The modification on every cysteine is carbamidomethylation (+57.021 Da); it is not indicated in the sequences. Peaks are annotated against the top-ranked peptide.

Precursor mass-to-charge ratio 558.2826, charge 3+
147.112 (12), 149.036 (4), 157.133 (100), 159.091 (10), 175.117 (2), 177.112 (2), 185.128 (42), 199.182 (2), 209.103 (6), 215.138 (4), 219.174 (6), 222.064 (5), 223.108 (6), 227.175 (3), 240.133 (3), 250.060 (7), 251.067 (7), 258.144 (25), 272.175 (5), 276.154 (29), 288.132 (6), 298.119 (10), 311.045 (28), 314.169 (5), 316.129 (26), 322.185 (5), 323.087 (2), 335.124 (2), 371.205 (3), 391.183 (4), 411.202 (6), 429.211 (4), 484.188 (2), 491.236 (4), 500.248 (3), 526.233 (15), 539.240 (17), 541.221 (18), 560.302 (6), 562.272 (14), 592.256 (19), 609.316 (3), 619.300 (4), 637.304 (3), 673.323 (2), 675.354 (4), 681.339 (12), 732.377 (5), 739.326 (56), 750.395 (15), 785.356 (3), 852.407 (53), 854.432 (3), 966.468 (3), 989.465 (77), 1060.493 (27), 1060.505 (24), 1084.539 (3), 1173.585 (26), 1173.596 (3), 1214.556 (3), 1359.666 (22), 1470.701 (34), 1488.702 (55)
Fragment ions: 147.112 y(1) +K, 276.154 y(2) +E, 391.183 y(3) +D, 592.256 y(5) +SN, 739.326 y(6) +F, 852.407 y(7) +I, 989.465 y(8) +H, 1060.505 y(9) +A, 1173.585 y(10) +L, 1359.666 y(11) +W, 1488.702 y(12) +E, 185.128 b(2) +AL, 314.169 b(3) +E, 500.248 b(4) +W, 258.144 y(2)-H2O, 1470.701 y(12)-H2O, 157.133 a(2), 209.103 internal AH, 288.132 internal EW-CO, 298.119 internal EW-H2O, 316.129 internal EW, 322.185 internal LAH, 371.205 internal WLA, 411.202 internal LEW-H2O, 429.211 internal LEW, 159.091 immonium W
ID: ALEWLAHIFSNDEK (99%)
PTMs: none | Monoisotopic mass: 1671.8257 Da | Explained intensity: 72% | Cleavages seen: 11 of 13 | From protein: Immunoglobulin heavy variable 2-26 (IGHV2-26, A0A0B4J1V2) | Protein positions: 65-78 | Species: Homo sapiens | Order taken from the database: A1-L2, S10-N11

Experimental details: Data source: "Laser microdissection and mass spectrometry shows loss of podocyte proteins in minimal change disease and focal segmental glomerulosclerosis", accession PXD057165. The sample was obtained from Homo sapiens. Digestion: trypsin. Which instrument? Q Exactive.